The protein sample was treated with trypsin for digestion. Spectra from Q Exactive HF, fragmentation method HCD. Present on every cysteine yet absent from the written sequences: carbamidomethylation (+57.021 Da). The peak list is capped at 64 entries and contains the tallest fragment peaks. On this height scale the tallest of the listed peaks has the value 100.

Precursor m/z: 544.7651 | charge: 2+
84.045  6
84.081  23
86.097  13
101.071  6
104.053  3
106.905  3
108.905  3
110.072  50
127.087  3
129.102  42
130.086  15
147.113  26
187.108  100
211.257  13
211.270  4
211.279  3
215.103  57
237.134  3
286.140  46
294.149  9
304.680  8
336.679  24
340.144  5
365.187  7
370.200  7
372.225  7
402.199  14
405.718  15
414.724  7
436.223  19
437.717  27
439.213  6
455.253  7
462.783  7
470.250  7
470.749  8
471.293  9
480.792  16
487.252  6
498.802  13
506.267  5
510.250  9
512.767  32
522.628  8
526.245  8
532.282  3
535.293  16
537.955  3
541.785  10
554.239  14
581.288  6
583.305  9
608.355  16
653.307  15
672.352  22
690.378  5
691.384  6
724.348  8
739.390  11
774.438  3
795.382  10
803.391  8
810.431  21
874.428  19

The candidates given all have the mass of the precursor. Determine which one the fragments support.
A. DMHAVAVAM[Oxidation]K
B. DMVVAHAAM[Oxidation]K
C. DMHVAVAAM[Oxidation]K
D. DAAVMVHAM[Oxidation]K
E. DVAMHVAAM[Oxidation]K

Select E (DVAMHVAAM[Oxidation]K). Matches among the b and y ions: 8 for A, 8 for B, 10 for C, 6 for D and 18 for E.

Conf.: 0.99
Annotated peaks: 84.081 = imm(K-NH3) | 104.053 = imm(M) | 110.072 = imm(H) | 129.102 = y1-H2O | 130.086 = y1-NH3 | 147.113 = y1 | 187.108 = a2 | 215.103 = b2 | 237.134 = int HV | 286.140 = b3 | 294.149 = y2 | 304.680 = y6-CH4SO++ | 336.679 = y6++ | 340.144 = int AMH | 365.187 = y3 | 370.200 = y7-CH4SO++ | 372.225 = y4-CH4SO | 402.199 = y7++ | 405.718 = y8-CH4SO++ | 436.223 = y4 | 437.717 = y8++ | 439.213 = int VAMH | 455.253 = y9-CH4SO++ | 471.293 = y5-CH4SO | 487.252 = y9++ | 512.767 = precursor-CH4SO++ | 526.245 = a5 | 535.293 = y5 | 554.239 = b5 | 608.355 = y6-CH4SO | 653.307 = b6 | 672.352 = y6 | 724.348 = b7 | 739.390 = y7-CH4SO | 795.382 = b8 | 803.391 = y7 | 810.431 = y8-CH4SO | 874.428 = y8